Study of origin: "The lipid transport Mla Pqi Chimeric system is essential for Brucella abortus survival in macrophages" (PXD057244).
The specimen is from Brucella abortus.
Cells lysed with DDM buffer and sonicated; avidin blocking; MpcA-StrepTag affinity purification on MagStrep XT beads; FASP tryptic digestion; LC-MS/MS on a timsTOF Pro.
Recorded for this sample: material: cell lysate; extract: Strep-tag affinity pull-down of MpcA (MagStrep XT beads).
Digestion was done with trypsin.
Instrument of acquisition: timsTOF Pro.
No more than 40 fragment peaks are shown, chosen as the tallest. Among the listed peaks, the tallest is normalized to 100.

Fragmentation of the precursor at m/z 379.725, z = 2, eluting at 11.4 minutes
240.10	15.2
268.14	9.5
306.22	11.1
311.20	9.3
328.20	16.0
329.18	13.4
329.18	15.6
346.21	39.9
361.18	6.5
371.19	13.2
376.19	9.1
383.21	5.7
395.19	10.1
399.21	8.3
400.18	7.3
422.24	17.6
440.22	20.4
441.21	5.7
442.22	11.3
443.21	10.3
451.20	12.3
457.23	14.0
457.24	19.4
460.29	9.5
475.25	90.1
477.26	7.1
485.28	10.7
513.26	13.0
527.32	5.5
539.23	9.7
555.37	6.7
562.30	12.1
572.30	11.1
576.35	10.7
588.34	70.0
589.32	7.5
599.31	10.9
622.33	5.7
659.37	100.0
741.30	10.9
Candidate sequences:
1. VALEQAK (prob. 0.98)
Modified residues: none
Monoisotopic mass: 757.4334 Da
Bond coverage: 4 of 6
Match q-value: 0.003
Protein: Polyribonucleotide nucleotidyltransferase (pnp, Q57A96)
Protein's organism: Brucella abortus
Stretches of unproven order: Q5-K7
Ions assigned: y3-H2O = 328.20, y3-NH3 = 329.18, y3 = 346.21, internal-LEQ = 371.19, y4-H2O = 457.24, y4 = 475.25, y5 = 588.34, y6 = 659.37